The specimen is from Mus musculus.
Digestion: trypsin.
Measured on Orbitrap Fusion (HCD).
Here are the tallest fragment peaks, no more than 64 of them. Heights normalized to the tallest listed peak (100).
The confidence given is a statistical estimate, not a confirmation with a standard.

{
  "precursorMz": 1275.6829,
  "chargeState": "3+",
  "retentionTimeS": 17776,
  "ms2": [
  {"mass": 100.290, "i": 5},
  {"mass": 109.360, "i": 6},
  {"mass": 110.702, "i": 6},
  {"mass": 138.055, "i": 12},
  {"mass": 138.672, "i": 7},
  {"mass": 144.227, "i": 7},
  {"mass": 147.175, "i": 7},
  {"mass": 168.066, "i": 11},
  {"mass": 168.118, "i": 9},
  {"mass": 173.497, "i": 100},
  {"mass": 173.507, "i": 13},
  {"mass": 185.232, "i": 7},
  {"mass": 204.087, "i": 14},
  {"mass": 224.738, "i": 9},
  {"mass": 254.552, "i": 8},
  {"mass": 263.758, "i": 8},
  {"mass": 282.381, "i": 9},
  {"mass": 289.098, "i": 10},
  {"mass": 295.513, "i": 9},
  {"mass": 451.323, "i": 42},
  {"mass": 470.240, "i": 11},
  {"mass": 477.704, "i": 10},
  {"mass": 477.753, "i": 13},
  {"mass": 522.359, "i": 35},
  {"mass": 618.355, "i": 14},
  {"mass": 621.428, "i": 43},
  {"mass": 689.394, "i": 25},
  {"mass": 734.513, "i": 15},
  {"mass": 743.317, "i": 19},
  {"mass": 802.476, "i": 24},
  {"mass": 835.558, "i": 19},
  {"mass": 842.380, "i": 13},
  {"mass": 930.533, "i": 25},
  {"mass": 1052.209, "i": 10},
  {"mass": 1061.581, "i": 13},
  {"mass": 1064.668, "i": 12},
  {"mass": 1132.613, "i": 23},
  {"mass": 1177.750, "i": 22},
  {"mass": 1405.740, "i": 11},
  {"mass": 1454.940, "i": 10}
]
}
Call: (tmtpro)-ANQAIQMAC(cam)QSLGEPGC(cam)TQAQVLSAATIVAK(tmtpro) [0.90]
Modifications: a TMTpro tag on the N-terminus, carbamidomethylation on C9, carbamidomethylation on C17 and a TMTpro tag on K31
Calculated mass: 3823.9880 Da
Mass error: +10.2 ppm
Bonds covered: 13 of 30
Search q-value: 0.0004
From protein: Talin-1 (Tln1, P26039)
Peak identities: 289.098 [internal C(cam)Q]; 451.323 [y1]; 522.359 [y2]; 618.355 [b3]; 621.428 [y3]; 689.394 [b4]; 734.513 [y4]; 802.476 [b5]; 835.558 [y5]; 930.533 [b6]; 1061.581 [b7]; 1064.668 [y8]; 1132.613 [b8]; 1177.750 [y9]